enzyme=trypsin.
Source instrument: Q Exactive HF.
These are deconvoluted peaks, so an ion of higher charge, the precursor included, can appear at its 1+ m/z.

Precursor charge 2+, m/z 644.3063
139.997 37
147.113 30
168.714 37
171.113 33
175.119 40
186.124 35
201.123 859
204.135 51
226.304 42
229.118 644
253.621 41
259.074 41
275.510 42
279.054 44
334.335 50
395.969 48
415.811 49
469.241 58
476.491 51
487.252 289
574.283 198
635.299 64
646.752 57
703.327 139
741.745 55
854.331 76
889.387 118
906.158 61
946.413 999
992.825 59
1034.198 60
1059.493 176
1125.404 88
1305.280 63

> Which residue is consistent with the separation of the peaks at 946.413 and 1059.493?
Spacing 113.080 -> leucine or isoleucine (L/I), residue mass 113.084.

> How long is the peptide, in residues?
Length: 13 residues.

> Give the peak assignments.
147.113 y1 +K; 204.135 y2 +G; 487.252 y5 +PGE; 574.283 y6 +S; 703.327 y7 +E; 889.387 y9 +GE; 946.413 y10 +G; 1059.493 y11 +L; 229.118 b2 +DL; 186.124 y2-H2O; 469.241 y5-H2O; 201.123 a2; 635.299 p-H2O^2+; 171.113 internal LG

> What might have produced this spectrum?
DLLGGEESPGEGK (firm)

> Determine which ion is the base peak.
That peak, m/z 946.413, is y10: the last 10 residues (GGEESPGEGK), charge 1+.

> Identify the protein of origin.
Cerebellar degeneration-related protein 2-like (Cdr2l, A2A6T1), residues 400 to 412.

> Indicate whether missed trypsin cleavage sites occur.
None.